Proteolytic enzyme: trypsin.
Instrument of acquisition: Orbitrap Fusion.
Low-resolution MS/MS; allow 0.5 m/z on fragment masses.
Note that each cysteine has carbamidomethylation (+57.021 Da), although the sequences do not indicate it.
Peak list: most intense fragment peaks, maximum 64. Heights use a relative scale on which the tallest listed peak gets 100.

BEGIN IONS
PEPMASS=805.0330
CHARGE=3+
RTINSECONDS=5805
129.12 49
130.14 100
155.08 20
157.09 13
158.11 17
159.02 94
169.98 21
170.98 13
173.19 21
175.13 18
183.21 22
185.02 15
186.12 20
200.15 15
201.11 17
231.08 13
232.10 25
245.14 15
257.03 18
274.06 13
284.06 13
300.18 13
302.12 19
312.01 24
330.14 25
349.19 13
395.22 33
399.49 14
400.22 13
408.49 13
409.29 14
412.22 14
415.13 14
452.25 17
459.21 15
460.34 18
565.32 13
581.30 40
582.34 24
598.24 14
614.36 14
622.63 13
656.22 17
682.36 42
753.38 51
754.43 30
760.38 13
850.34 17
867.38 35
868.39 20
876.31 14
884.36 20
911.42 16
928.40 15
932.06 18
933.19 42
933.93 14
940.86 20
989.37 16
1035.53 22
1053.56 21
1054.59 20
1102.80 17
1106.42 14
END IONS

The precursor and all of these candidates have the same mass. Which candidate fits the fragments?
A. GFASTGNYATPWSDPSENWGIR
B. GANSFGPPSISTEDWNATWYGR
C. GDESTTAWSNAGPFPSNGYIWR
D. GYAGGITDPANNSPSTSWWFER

Final answer: B, GANSFGPPSISTEDWNATWYGR. Matched b and y ion counts: 2 for A, 12 for B, 5 for C and 4 for D.

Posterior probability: 0.99
What each peak is: 129.12 b2+ | 157.09 y1-H2O+ | 158.11 y1-NH3+ | 159.02 imm. W | 175.13 y1+ | 232.10 y2+ | 302.12 a4+ | 330.14 b4+ | 395.22 y3+ | 459.21 b5-H2O+ | 581.30 y4+ | 614.36 b13-H2O++ or b7-NH3+ | 682.36 y5+ | 753.38 y6+ | 754.43 y6+ iso1 | 867.38 y7+ | 868.39 y7+ iso1 | 911.42 b10-NH3+ | 928.40 b10+ | 1035.53 y8-H2O+ | 1053.56 y8+